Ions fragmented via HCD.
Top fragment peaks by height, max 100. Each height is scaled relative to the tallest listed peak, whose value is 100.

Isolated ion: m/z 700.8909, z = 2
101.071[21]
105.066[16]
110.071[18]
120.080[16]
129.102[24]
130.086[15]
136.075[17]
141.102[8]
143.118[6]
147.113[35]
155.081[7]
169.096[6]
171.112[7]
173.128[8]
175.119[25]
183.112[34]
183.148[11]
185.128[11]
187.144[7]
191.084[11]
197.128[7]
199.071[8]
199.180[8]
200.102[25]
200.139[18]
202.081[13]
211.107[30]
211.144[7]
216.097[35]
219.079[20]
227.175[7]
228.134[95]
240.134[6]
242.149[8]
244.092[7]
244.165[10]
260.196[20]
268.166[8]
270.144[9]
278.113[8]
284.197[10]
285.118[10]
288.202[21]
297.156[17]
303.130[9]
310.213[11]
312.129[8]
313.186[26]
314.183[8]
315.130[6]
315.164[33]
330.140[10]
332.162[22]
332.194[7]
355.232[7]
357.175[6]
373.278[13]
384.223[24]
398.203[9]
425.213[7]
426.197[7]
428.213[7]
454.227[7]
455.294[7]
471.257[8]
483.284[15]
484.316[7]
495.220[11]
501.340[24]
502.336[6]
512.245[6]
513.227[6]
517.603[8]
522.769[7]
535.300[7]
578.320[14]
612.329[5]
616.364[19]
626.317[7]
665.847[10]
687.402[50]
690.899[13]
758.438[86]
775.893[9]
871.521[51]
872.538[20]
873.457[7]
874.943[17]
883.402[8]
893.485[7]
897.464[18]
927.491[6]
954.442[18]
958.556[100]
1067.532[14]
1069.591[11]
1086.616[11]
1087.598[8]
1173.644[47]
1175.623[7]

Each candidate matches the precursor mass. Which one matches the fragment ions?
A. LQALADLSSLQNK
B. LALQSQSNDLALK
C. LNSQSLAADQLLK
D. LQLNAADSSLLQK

Option: C; peptide: LNSQSLAADQLLK. Looking at matched b and y ions, we get 4 for A, 3 for B, 13 for C and 4 for D.

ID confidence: 0.99
Explained peaks: 147.11 (y1+); 260.20 (y2+); 373.28 (y3+); 501.34 (y4+); 616.36 (y5+); 687.40 (y6+); 758.44 (y7+); 871.52 (y8+); 958.56 (y9+); 1086.62 (y10+); 1173.64 (y11+); 228.13 (b2+); 315.16 (b3+); 129.10 (y1-H2O+); 130.09 (y1-NH3+); 484.32 (y4-NH3+); 1069.59 (y10-NH3+); 535.30 (y10-NH3++); 578.32 (y11-H2O++); 211.11 (b2-NH3+); 297.16 (b3-H2O+); 425.21 (b4-H2O+); 426.20 (b4-NH3+); 512.25 (b5-H2O+); 513.23 (b5-NH3+); 626.32 (b6-NH3+); 200.14 (a2+); 185.13 (LA internal); 199.18 (LL-CO internal); 202.08 (NS internal); 216.10 (SQ internal); 227.18 (LL internal); 242.15 (QL internal); 244.09 (DQ internal); 285.12 (SQS-H2O internal); 303.13 (SQS internal); 312.13 (NSQ-H2O internal); 315.13 (ADQ internal); 330.14 (NSQ internal); 355.23 (QLL internal); 357.18 (DQL internal); 428.21 (ADQL internal); 101.07 (immonium Q)